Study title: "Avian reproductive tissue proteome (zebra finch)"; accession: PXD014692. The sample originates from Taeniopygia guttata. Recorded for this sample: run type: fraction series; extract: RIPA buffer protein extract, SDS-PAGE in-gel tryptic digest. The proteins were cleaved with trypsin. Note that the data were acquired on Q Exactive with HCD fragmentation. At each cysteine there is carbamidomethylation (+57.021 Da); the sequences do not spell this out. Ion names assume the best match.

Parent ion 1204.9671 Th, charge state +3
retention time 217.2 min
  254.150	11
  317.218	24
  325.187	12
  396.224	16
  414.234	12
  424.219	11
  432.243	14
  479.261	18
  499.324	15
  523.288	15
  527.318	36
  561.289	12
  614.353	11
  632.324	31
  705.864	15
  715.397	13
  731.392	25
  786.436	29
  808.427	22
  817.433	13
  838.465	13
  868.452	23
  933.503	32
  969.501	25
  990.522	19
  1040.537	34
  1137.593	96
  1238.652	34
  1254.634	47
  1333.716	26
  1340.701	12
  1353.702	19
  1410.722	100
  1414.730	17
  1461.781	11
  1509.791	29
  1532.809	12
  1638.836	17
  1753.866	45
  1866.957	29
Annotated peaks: 317.218 [y3 +LGK], 432.243 [y4 +D], 561.289 [y5 +E], 632.324 [y6 +A], 731.392 [y7 +V], 868.452 [y8 +H], 969.501 [y9 +T], 1040.537 [y10 +A], 1254.634 [y12 +DV], 1353.702 [y13 +V], 1410.722 [y14 +G], 705.864 [y14²⁺], 1509.791 [y15 +V], 1638.836 [y16 +E], 1753.866 [y17 +D], 1866.957 [y18 +I], 1238.652 [y25²⁺], 1340.701 [y27²⁺ +GF], 414.234 [b4], 527.318 [b5 +I], 614.353 [b6 +S], 715.397 [b7 +T], 786.436 [b8 +A], 933.503 [b9 +F], 990.522 [b10 +G], 1137.593 [b11 +F], 1333.716 [b13 +PV], 1461.781 [b15 +GA], 1532.809 [b16 +A], 817.433 [b17²⁺ +T], 325.187 [b3-H2O], 396.224 [b4-H2O], 808.427 [b17-H2O²⁺], 499.324 [a5], 254.150 [int(PVG)]
Top hit: KVDAISTAFGFPVGAATLIDEVGVDVATHVAEDLGK
Posterior probability: 0.99
Could also be: none
Modifications: none
Elemental formula: C162H258N40O53
Monoisotopic mass: 3611.8723 Da
Error: +2.0 ppm
Backbone bonds with an ion: 27 of 35
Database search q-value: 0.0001
Neutral mass: 3611.879 Da